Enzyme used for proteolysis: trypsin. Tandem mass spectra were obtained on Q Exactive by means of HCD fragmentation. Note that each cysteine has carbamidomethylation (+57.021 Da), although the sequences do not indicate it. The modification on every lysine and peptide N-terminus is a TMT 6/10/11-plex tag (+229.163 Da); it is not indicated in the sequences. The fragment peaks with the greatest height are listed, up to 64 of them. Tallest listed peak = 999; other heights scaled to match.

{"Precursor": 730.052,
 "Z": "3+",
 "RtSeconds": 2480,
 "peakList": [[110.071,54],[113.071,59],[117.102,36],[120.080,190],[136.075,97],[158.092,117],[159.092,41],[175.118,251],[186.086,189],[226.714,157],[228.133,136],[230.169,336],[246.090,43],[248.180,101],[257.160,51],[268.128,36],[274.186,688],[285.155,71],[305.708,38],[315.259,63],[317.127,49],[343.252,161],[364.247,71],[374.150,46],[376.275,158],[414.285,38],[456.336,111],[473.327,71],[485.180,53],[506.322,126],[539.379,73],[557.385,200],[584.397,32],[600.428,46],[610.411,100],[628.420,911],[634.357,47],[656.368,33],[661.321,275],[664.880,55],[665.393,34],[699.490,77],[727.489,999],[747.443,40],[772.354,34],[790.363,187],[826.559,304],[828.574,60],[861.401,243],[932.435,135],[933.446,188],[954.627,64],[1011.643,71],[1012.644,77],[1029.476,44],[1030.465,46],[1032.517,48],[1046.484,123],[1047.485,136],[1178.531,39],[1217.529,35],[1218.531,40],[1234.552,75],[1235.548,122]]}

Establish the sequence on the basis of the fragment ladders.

The precursor appears at m/z 730.052 with charge 3+; its neutral mass is 2187.134 Da.

Take water plus a proton (19.018) as the start and read the y series from the C-terminus:
y1 175.118: +156.100 = R
y2 274.186: +99.068 = V
y 661.321: +387.135 = a gap (residues unknown)
y 790.363: +129.042 = E
y 861.401: +71.038 = A
y 932.435: +71.034 = A
y 1046.484: +114.049 = N
y 1234.552: +188.068 = perhaps G + M, or S + T (order unknown)
Going from the last y ion to the whole peptide (MH+): 953.59 = a gap (residues unknown)

Reading the b ions from the N-terminus, with a proton (1.007) as the start:
b1 343.252: +342.245 = L/I with the terminal +229.16
b2 456.336: +113.084 = L/I
b3 557.385: +101.049 = T
b4 628.420: +71.035 = A
b5 727.489: +99.069 = V
b6 826.559: +99.070 = V
b7 954.627: +128.068 = Q
b8 1011.643: +57.016 = G

Given the precursor mass, the b ion at 1011.643 and the y ion at 1046.484 break bonds that are 131.02 apart: M

Result: LLTAVVQGMNAAE<gap 387.135>VR, incomplete where a mass is shown. Any L could be I.

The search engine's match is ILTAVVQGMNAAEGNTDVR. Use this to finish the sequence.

Gap 387.135 -> GNTD (387.139)
The peptide's calculated mass is 2187.152 Da.

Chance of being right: 0.99
Explained peaks: y1-NH3 158.092 | y1 175.118 | internal-QG 186.086 | internal-VQ 228.133 | cleaved tag 230.169 | internal-MN 246.090 | y2-NH3 257.160 | y2 274.186 | internal-VQG 285.155 | a1 315.259 | internal-QGM 317.127 | b1 343.252 | internal-GMNA 374.150 | b2 456.336 | b3-H2O 539.379 | b3 557.385 | a4 600.428 | b4-H2O 610.411 | b4 628.420 | y6 661.321 | a5 699.490 | b5 727.489 | y7-H2O 772.354 | y7 790.363 | b6 826.559 | y8 861.401 | y9 932.435 | b7 954.627 | b8 1011.643 | b8 iso1 1012.644 | y10 1046.484 | y10 iso1 1047.485 | y12-NH3 1217.529 | y12-NH3 iso1 1218.531 | y12 1234.552